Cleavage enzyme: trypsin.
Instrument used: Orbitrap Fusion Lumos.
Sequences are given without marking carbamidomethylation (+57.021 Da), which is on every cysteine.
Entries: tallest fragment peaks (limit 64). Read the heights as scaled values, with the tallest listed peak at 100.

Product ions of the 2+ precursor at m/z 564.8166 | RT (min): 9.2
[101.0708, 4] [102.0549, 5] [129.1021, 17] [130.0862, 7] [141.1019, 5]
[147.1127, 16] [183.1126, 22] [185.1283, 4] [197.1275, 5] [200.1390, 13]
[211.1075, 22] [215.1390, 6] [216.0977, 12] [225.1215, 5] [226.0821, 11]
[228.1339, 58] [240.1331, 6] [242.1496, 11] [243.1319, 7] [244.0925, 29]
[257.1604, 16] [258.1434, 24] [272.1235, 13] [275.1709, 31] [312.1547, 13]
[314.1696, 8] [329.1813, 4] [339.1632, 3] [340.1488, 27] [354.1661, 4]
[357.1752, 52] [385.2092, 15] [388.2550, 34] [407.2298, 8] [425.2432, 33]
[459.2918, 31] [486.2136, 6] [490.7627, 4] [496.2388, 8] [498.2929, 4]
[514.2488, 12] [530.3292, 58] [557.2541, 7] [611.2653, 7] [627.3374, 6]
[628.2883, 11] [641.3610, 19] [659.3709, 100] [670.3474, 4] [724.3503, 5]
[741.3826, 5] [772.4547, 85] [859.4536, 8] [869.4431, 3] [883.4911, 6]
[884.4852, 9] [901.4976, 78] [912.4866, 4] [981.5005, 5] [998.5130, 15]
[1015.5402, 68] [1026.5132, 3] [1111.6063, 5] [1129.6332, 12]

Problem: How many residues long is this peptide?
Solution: 10 amino acid residues.

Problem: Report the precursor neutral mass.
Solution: From (m/z − 1.00728) × 2 we get 1127.619 Da.

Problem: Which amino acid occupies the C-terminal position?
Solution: It is lysine (K).

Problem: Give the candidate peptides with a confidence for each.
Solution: INELEAALQK
Estimated probability: 0.99

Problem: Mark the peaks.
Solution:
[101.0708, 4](immonium Q) [102.0549, 5](immonium E) [129.1021, 17](y1-H2O) [130.0862, 7](y1-NH3) [141.1019, 5](none)
[147.1127, 16](y1) [183.1126, 22](none) [185.1283, 4](internal-AL) [197.1275, 5](none) [200.1390, 13](a2)
[211.1075, 22](b2-NH3) [215.1390, 6](internal-EL-CO) [216.0977, 12](internal-NE-CO) [225.1215, 5](internal-EL-H2O) [226.0821, 11](internal-NE-H2O)
[228.1339, 58](b2) [240.1331, 6](none) [242.1496, 11](internal-LQ) [243.1319, 7](internal-EL) [244.0925, 29](internal-NE)
[257.1604, 16](y2-H2O) [258.1434, 24](y2-NH3) [272.1235, 13](internal-EAA) [275.1709, 31](y2) [312.1547, 13](none)
[314.1696, 8](internal-LEA) [329.1813, 4](a3) [339.1632, 3](b3-H2O) [340.1488, 27](b3-NH3) [354.1661, 4](none)
[357.1752, 52](b3) [385.2092, 15](internal-LEAA) [388.2550, 34](y3) [407.2298, 8](none) [425.2432, 33](none)
[459.2918, 31](y4) [486.2136, 6](none) [490.7627, 4](none) [496.2388, 8](none) [498.2929, 4](none)
[514.2488, 12](none) [530.3292, 58](y5) [557.2541, 7](none) [611.2653, 7](none) [627.3374, 6](none)
[628.2883, 11](none) [641.3610, 19](y6-H2O) [659.3709, 100](y6) [670.3474, 4](none) [724.3503, 5](b7-NH3)
[741.3826, 5](b7) [772.4547, 85](y7) [859.4536, 8](none) [869.4431, 3](none) [883.4911, 6](y8-H2O)
[884.4852, 9](none) [901.4976, 78](y8) [912.4866, 4](none) [981.5005, 5](none) [998.5130, 15](y9-NH3)
[1015.5402, 68](y9) [1026.5132, 3](none) [1111.6063, 5](none) [1129.6332, 12](none)